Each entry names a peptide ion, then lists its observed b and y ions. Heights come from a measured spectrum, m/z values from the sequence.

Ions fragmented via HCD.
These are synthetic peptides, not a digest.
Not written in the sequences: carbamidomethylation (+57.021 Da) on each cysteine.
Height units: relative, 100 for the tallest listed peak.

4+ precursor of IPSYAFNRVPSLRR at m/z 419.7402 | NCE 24
    [175.119,1] = y1
    [211.144,2] = b2
    [405.907,1] = y10 3+
    [460.262,5] = y11 3+
    [489.272,34] = y12 3+
    [521.623,100] = y13 3+
    [608.357,2] = y10 2+
    [689.889,2] = y11 2+
    [733.405,3] = y12 2+

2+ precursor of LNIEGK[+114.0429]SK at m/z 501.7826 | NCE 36
    [147.113,3] = y1
    [228.134,100] = b2
    [234.145,19] = y2
    [341.218,4] = b3
    [388.219,2] = y6 2+
    [476.283,16] = y3
    [533.304,82] = y4
    [662.347,83] = y5
    [775.431,61] = y6
    [889.474,24] = y7

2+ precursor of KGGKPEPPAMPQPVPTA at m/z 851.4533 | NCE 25
    [191.103,4] = y2
    [288.155,94] = y3
    [371.240,6] = b4
    [484.277,14] = y5
    [597.336,12] = b6
    [609.819,20] = b12 2+
    [658.345,16] = b13 2+
    [694.388,10] = b7
    [707.879,100] = b14 2+
    [709.388,8] = y7
    [756.406,6] = b15 2+
    [806.929,8] = b16 2+
    [862.478,4] = b9
    [993.519,20] = b10
    [1105.571,6] = y11
    [1218.630,18] = b12
    [1414.751,22] = b14

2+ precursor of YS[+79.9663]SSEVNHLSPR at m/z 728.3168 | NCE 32
    [175.119,12] = y1
    [272.172,44] = y2
    [359.204,77] = y3
    [362.198,7] = y6 2+
    [411.733,6] = y7 2+
    [472.288,42] = y4
    [476.254,8] = y8 2+
    [519.770,14] = y9 2+
    [563.286,19] = y10 2+
    [609.347,58] = y5
    [646.785,5] = y11 2+
    [723.390,100] = y6
    [822.458,52] = y7
    [951.501,27] = y8
    [1038.533,37] = y9
    [1125.565,11] = y10

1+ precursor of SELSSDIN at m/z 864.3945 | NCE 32
    [133.061,10] = y1
    [217.082,100] = b2
    [246.145,16] = y2
    [330.166,70] = b3
    [417.198,38] = b4
    [619.257,47] = b6
    [732.341,16] = b7

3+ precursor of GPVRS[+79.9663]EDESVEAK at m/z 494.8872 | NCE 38
    [147.113,76] = y1
    [155.081,49] = b2
    [218.150,100] = y2
    [254.150,6] = b3
    [347.193,39] = y3
    [410.251,6] = b4
    [446.261,36] = y4
    [533.293,53] = y5
    [662.336,14] = y6
    [821.319,11] = b7

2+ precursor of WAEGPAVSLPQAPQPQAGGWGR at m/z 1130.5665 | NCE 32
    [175.119,2] = y1
    [232.140,4] = y2
    [258.124,3] = b2
    [387.166,3] = b3
    [418.220,2] = y3
    [444.188,3] = b4
    [475.241,3] = y4
    [532.263,9] = y5
    [603.300,6] = y6
    [612.278,6] = b6
    [675.339,5] = y13 2+
    [711.346,9] = b7
    [798.378,2] = b8
    [828.411,24] = y8
    [911.462,5] = b9
    [956.470,2] = y9
    [1053.522,40] = y10
    [1124.560,13] = y11
    [1207.611,2] = b12
    [1252.618,3] = y12
    [1349.671,100] = y13
    [1462.755,12] = y14
    [1549.787,35] = y15
    [1648.855,6] = y16
    [1719.893,1] = y17
    [1816.945,2] = y18
    [1873.967,1] = y19

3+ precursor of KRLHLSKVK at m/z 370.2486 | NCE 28
    [147.113,42] = y1
    [246.181,22] = y2
    [268.177,100] = b4 2+
    [285.203,9] = b2
    [287.700,14] = y5 2+
    [324.719,35] = b5 2+
    [368.235,18] = b6 2+
    [374.276,11] = y3
    [432.282,54] = b7 2+
    [461.308,66] = y4
    [481.817,34] = b8 2+
    [490.822,54] = y8 2+
    [535.346,51] = b4
    [574.392,49] = y5
    [648.430,23] = b5
    [735.462,14] = b6

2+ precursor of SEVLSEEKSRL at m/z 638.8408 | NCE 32
    [132.102,1] = y1
    [217.082,80] = b2
    [316.150,52] = b3
    [375.235,6] = y3
    [424.727,16] = y7 2+
    [429.234,3] = b4
    [481.269,18] = y8 2+
    [503.330,10] = y4
    [530.803,26] = y9 2+
    [573.293,4] = b10 2+
    [595.325,4] = y10 2+
    [632.373,15] = y5
    [761.415,19] = y6
    [848.447,100] = y7
    [961.531,65] = y8
    [1060.600,20] = y9

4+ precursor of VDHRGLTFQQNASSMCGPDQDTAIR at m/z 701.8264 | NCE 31
    [175.119,55] = y1
    [352.162,10] = b3
    [359.240,15] = y3
    [456.565,10] = b12 3+
    [458.230,85] = y8 2+
    [460.288,65] = y4
    [463.746,10] = b8 2+
    [486.741,25] = y9 2+
    [527.775,25] = b9 2+
    [566.756,20] = y10 2+
    [575.315,70] = y5
    [591.804,35] = b10 2+
    [648.826,70] = b11 2+
    [678.368,20] = b6
    [684.344,100] = b12 2+
    [703.373,65] = y6
    [727.860,35] = b13 2+
    [771.376,35] = b14 2+
    [818.400,60] = y7
    [836.897,10] = b15 2+
    [915.453,75] = y8
    [916.912,20] = b16 2+
    [926.484,55] = b8
    [945.423,35] = b17 2+
    [972.474,70] = y9
    [1054.543,20] = b9
    [1115.492,10] = b20 2+
    [1132.505,25] = y10